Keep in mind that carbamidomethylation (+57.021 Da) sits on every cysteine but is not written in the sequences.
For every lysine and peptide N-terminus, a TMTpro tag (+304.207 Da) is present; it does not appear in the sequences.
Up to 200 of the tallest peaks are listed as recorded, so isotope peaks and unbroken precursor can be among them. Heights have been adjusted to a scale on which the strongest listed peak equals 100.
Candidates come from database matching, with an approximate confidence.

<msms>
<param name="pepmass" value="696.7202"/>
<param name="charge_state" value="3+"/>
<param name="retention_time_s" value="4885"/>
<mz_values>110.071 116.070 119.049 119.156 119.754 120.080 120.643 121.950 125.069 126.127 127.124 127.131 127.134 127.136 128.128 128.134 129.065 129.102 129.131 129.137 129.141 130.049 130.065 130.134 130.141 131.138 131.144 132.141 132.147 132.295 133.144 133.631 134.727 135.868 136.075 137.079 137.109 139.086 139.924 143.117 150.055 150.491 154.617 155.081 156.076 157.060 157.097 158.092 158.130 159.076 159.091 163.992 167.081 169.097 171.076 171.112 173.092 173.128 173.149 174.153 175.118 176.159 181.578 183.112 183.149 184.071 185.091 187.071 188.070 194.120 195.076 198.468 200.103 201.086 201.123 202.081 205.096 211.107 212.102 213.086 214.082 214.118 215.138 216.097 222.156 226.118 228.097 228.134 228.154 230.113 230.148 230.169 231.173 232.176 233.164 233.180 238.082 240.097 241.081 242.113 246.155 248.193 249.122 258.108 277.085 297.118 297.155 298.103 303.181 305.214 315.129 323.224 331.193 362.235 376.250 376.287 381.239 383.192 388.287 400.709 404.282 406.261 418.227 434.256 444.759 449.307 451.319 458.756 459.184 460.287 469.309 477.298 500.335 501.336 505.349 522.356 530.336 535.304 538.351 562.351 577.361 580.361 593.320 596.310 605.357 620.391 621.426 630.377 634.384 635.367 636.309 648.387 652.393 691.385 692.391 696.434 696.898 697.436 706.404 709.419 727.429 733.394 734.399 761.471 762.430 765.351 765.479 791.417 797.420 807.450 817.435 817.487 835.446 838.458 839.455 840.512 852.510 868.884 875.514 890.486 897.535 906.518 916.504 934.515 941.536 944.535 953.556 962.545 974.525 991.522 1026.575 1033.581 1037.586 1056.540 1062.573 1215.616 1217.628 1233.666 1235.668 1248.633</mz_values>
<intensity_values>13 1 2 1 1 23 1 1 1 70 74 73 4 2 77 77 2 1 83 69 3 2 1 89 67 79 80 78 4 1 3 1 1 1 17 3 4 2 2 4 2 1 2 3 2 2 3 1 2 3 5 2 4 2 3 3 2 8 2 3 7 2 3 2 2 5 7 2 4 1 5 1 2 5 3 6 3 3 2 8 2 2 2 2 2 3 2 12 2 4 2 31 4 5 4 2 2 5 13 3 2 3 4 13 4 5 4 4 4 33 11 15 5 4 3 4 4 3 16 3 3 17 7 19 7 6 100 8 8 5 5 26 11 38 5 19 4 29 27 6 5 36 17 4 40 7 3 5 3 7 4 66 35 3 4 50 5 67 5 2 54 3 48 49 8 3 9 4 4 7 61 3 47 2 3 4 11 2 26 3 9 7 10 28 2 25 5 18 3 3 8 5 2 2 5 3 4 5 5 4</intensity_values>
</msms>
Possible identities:
- TAQETVQEGIFEK [99%]
Modified residues: only the fixed ones
Monoisotopic mass: 2087.1396 Da
Error: -0.4 ppm
Backbone bonds with an ion: 12 of 12
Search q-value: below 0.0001
Protein: M-phase phosphoprotein 8 (Mphosph8, Q3TYA6)
Protein positions: 299-311
Residues whose order the peaks leave open: none
Peak annotations:
m/z 451.32: y1
m/z 580.36: y2
m/z 727.43: y3
m/z 840.51: y4
m/z 897.54: y5
m/z 1026.58: y6
m/z 406.26: b1
m/z 477.30: b2
m/z 605.36: b3
m/z 734.40: b4
m/z 835.45: b5
m/z 934.52: b6
m/z 1062.57: b7
m/z 1248.63: b9
m/z 562.35: y2-H2O
m/z 709.42: y3-H2O
m/z 733.39: y10-H2O^2+
m/z 797.42: y11-H2O^2+
m/z 817.44: b5-H2O
m/z 916.50: b6-H2O
m/z 449.31: a2
m/z 577.36: a3
m/z 706.40: a4
m/z 807.45: a5
m/z 906.52: a6
m/z 297.12: internal QEG-H2O
m/z 315.13: internal QEG
m/z 120.08: imm F
m/z 305.21: cleaved tag
m/z 126.13: reporter ion
m/z 127.12: reporter ion
m/z 127.13: reporter ion
m/z 127.13: reporter ion
m/z 127.14: reporter ion
m/z 128.13: reporter ion
m/z 128.13: reporter ion
m/z 129.13: reporter ion
m/z 129.14: reporter ion
m/z 129.14: reporter ion
m/z 130.13: reporter ion
m/z 130.14: reporter ion
m/z 131.14: reporter ion
m/z 131.14: reporter ion
m/z 132.14: reporter ion
m/z 132.15: reporter ion
m/z 133.14: reporter ion
Probable co-eluting peptide: ETLLNSATTSLNSK, charge 3, m/z 696.40; its peaks: b2 535.30, y2 538.35, b3 648.39, y3 652.39, b4 761.47, y4 765.48, y5 852.51, b5 875.51, y6 953.56, b6 962.55, b7 1033.58

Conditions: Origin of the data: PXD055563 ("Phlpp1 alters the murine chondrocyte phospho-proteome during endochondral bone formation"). Source organism: Mus musculus. Sample conditions: material: chondrocytes; extract: total protein (unenriched); fraction: 09. Peptides were produced with trypsin as the protease. Instrument | Orbitrap Fusion Lumos.